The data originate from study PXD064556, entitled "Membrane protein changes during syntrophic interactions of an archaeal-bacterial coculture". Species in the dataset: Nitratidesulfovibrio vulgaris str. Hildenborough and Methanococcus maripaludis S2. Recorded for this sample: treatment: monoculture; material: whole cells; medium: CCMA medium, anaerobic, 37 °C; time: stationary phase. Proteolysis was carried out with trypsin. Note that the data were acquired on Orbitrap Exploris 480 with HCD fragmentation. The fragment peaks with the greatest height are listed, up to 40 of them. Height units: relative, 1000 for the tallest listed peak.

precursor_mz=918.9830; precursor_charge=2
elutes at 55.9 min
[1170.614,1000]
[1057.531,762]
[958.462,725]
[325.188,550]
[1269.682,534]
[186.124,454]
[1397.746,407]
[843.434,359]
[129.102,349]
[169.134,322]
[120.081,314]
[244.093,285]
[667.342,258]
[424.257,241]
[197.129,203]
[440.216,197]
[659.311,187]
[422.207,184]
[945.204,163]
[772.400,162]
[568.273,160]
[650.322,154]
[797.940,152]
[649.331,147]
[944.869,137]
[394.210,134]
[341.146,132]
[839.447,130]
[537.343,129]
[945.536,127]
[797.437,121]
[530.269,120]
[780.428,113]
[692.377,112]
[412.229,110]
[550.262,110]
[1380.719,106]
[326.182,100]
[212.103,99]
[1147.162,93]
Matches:
* ENPVQVLVDALENSGPR | near certain, 99%
Formula: C78H129N23O28
Monoisotopic mass: 1835.9377 Da
Matched intensity: 78%
Protein match: Small ribosomal subunit protein uS7 (rps7, Q6LXI3)
Protein positions: 89-105
Species: Methanococcus maripaludis
Precursor neutral mass: 1835.951 Da
Residues the ladder does not order: E1-N2, N13-R17
Marked peaks: 530.269 y(5); 659.311 y(6); 772.400 y(7); 843.434 y(8); 958.462 y(9); 1057.531 y(10); 1170.614 y(11); 1269.682 y(12); 1397.746 y(13); 797.437 y(15)++; 244.093 b(2); 341.146 b(3); 440.216 b(4); 568.273 b(5); 667.342 b(6); 780.428 b(7); 1380.719 y(13)-NH3; 422.207 b(4)-H2O; 550.262 b(5)-H2O; 649.331 b(6)-H2O; 650.322 b(6)-NH3; 169.134 int PV-CO; 197.129 int PV; 212.103 int NP; 325.188 int PVQ; 424.257 int PVQV; 537.343 int PVQVL; 797.940 y(15)++ iso1